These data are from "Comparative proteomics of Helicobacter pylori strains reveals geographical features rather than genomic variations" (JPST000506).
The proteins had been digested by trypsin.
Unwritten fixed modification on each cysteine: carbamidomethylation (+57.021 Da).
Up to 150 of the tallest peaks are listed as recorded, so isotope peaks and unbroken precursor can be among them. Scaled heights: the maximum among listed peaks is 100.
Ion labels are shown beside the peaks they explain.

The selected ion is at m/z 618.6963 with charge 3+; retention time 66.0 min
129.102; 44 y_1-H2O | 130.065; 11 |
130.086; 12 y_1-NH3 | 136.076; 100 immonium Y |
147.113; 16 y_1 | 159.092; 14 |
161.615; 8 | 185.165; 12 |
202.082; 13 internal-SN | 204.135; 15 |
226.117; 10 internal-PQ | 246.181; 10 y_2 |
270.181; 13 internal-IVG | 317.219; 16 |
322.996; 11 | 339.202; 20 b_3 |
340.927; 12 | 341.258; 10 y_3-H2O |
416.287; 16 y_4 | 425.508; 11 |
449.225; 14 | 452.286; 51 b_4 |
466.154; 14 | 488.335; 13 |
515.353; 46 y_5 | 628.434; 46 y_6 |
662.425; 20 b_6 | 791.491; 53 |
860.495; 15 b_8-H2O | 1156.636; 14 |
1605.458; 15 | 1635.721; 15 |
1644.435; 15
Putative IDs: {"IPQIPIESNAYIVGLVK": "confident, 99%"}
Modifications: none | Molecular formula: C87H144N20O24 | Error: +0.4 ppm | Cleavages seen: 8 of 16 | Order taken from the database: I1-Q3, P5-I6, E7-Y11, G14-L15